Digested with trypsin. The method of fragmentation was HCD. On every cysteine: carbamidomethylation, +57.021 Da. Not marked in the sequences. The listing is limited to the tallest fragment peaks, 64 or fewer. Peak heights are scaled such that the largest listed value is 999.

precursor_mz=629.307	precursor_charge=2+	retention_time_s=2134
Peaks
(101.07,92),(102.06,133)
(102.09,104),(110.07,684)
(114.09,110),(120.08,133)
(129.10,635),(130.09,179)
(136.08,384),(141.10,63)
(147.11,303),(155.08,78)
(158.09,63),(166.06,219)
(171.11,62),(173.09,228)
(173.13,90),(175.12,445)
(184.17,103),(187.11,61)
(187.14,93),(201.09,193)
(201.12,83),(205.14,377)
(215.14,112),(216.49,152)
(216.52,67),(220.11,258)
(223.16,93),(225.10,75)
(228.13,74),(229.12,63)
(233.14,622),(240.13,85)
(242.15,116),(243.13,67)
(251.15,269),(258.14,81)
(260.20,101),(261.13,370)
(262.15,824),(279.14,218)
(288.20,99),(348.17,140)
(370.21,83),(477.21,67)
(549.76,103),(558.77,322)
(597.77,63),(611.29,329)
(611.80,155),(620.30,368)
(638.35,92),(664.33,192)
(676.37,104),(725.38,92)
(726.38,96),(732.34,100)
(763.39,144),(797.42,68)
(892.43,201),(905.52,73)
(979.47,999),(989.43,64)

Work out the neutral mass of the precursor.
It is 1256.599 Da, since (m/z − 1.00728) × 2 gives that value.

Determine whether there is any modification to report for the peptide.
Modified: yes (acetylation on the N-terminus).

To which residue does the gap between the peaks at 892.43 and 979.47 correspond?
Observed difference: 87.04. Matching residue: serine (S). Residue mass: 87.03.

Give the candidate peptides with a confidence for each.
[+42.0106]-VHSEVSSLDSR
Reliability: probable, 90%
Close rivals: n/a

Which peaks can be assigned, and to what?
mz,ion
175.12,y1
262.15,y2
664.33,y6
763.39,y7
892.43,y8
979.47,y9
558.77,y10++
279.14,b2
158.09,y1-NH3
549.76,y10-H2O++
261.13,b2-H2O
348.17,b3-H2O
477.21,b4-H2O
114.09,a1
251.15,a2
620.30,precursor-H2O++
173.13,internal SL-CO
187.11,internal VS
201.12,internal SL
225.10,internal HS
229.12,internal EV
102.06,imm E
110.07,imm H

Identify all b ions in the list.
b2.

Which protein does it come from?
Acyl-coenzyme A thioesterase 9, mitochondrial (Acot9, Q9R0X4), residues 373 to 383.

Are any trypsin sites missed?
None were missed.